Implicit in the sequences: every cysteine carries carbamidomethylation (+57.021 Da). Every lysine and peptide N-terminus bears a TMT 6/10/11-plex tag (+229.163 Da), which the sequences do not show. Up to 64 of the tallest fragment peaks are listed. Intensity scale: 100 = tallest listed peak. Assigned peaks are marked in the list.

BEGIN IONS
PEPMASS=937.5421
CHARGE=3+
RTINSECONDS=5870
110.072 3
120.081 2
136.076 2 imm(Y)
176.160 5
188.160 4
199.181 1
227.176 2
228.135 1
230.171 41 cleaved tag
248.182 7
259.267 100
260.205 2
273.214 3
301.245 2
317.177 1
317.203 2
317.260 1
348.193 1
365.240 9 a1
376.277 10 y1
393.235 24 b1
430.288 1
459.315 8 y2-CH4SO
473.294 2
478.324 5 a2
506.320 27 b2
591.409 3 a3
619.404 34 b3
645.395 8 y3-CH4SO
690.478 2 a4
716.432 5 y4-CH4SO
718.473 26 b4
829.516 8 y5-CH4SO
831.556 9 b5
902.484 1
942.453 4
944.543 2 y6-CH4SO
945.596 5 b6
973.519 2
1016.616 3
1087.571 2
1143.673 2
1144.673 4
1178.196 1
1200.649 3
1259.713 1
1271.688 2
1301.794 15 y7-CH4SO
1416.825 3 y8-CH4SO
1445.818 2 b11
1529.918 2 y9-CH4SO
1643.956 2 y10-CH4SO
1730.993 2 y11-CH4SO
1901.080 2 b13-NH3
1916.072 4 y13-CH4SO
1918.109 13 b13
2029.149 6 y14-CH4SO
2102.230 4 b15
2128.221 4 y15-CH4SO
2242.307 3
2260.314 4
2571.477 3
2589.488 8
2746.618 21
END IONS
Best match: YLLVINASNIDKDLAWM(+15.99)K (99%)
Chemical formula: C121[13C]12H215N26[15N]3O34S
Precursor error: +0.9 ppm
Share of listed intensity explained: 58%
Bond coverage: 10 of 17
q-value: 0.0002
From protein: Aminomethyltransferase (gcvT, P54378)

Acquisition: This sample is of Bacillus subtilis PY79 origin. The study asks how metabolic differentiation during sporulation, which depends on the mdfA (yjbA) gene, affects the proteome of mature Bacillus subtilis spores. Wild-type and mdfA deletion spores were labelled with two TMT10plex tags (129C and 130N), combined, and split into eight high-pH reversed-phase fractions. Sample conditions: strain: PY79; material: mature spores; extract: high pH reversed-phase peptide fraction; fraction: 7. Protein cleavage by trypsin. The measurements were made on Orbitrap Fusion.